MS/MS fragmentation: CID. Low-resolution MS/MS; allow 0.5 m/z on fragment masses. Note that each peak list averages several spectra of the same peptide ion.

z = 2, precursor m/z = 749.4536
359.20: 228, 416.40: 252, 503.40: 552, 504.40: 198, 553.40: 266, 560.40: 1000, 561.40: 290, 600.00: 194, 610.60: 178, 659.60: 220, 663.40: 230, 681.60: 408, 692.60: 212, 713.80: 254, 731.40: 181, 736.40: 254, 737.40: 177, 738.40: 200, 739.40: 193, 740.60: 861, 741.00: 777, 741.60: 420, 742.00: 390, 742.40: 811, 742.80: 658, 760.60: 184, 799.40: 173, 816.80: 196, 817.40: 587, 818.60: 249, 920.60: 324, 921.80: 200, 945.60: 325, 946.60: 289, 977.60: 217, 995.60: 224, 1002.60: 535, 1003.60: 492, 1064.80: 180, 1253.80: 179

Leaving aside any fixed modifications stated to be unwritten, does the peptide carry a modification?
None to report.

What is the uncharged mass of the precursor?
In daltons, 1496.893, from (m/z − 1.00728) × 2.

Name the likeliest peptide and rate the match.
VVLALGGAGTVGSGIVK (0.99)

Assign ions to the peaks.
{"y3": 359.20, "y4": 416.40, "y5": 503.40, "y5 13C": 504.40, "b6": 553.40, "y6": 560.40, "y6 13C": 561.40, "b7": 610.60, "y7": 659.60, "b8-H2O": 663.40, "b8": 681.60, "b9": 738.40, "parent-H2O++": 740.60, "y8": 760.60, "y9": 817.40, "y9 13C": 818.60, "b11-H2O": 920.60, "y11": 945.60, "b12-H2O": 977.60, "b12": 995.60, "y12": 1002.60}

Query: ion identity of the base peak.
For m/z 560.40, the assignment is y6: the last 6 residues (GSGIVK), charge 1+.

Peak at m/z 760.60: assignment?
Peak at m/z 760.60, assigned y8: the last 8 residues (TVGSGIVK), charge 1+.